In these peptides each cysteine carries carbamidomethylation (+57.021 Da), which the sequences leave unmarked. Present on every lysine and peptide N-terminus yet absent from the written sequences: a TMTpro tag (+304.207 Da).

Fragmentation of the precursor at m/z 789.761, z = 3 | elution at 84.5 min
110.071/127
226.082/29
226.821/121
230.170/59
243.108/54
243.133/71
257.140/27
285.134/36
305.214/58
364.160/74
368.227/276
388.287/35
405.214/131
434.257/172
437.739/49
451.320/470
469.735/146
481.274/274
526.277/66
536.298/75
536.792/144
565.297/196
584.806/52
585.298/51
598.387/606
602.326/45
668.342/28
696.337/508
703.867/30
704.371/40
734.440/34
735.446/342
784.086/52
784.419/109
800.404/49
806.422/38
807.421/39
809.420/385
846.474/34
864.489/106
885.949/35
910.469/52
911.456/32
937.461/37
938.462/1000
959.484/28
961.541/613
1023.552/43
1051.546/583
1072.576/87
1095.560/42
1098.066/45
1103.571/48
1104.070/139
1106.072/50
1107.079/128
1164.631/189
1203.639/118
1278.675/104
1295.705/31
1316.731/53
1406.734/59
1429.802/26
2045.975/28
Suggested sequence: EMMLELINQPEHFK, probability 99%
PTMs: only the fixed ones; Formula: C94[13C]14H173N21[15N]4O29S2; Monoisotopic mass: 2366.2624 Da; Matched intensity: 82%; Bonds covered: 13 of 13; Neutral mass: 2366.261 Da; Order not fixed by the main ion series: none
Peaks accounted for:
110.071 → immonium H
243.108 → NQ internal
243.133 → LE internal
257.140 → HF-CO internal
285.134 → HF internal
305.214 → cleaved tag
364.160 → PEH internal
368.227 → y3²⁺
434.257 → b1
451.320 → y1
481.274 → y5²⁺
536.298 → y6-H2O²⁺
536.792 → y6-NH3²⁺
565.297 → b2
598.387 → y2
602.326 → y7²⁺
668.342 → a3
696.337 → b3
735.446 → y3
784.086 → parent-NH3³⁺
784.419 → parent-NH3³⁺+i
809.420 → b4
846.474 → y4-H2O
864.489 → y4
910.469 → a5
938.462 → b5
961.541 → y5
1023.552 → a6
1051.546 → b6
1072.576 → y6-NH3
1164.631 → b7
1203.639 → y7
1278.675 → b8
1316.731 → y8
1406.734 → b9
1429.802 → y9

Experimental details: The digesting enzyme was trypsin. Instrument of acquisition: Orbitrap Fusion Lumos.